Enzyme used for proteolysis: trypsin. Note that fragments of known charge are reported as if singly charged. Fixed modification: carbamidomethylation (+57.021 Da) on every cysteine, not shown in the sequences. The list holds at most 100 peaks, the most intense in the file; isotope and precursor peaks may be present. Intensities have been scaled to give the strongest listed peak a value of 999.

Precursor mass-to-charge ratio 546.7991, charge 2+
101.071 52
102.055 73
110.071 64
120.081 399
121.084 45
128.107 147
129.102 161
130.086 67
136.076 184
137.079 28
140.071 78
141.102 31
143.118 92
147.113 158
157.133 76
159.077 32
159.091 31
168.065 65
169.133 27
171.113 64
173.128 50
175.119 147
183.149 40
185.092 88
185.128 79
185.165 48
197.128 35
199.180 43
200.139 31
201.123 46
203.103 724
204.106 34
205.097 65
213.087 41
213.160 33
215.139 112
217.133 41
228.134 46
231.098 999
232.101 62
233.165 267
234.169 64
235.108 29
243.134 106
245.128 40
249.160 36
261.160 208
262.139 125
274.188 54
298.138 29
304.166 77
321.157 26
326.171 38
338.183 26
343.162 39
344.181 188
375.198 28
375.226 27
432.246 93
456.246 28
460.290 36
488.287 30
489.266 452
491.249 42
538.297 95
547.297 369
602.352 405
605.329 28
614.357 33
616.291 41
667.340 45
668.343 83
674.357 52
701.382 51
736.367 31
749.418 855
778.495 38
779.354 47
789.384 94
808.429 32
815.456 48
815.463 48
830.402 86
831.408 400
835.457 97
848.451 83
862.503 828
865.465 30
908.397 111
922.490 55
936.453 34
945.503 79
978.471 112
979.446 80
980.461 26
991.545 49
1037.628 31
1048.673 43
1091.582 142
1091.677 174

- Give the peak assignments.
  imm E = 102.06; imm F = 120.08; imm F M+1 = 121.08; y1-H2O = 129.10; y1-NH3 = 130.09; internal IG-CO = 143.12; y1 = 147.11; internal IG = 171.11; a2 = 203.10; a2 M+1 = 204.11; b2-H2O = 213.09; internal EI-CO = 215.14; internal IGG = 228.13; b2 = 231.10; b2 M+1 = 232.10; internal IF-CO = 233.17; internal IF-CO M+1 = 234.17; internal EI = 243.13; internal IF = 261.16; y2 = 262.14; b3-H2O = 326.17; internal GGLD = 343.16; b3 = 344.18; y3 = 375.23; y4 = 432.25; y5 = 489.27; b4 = 491.25; y6 = 602.35; y7 = 749.42; y8 = 862.50; y9 = 991.55

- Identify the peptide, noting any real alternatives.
  TEIFIGGLDK, confident, 99%

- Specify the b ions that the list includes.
  b2, b3 and b4.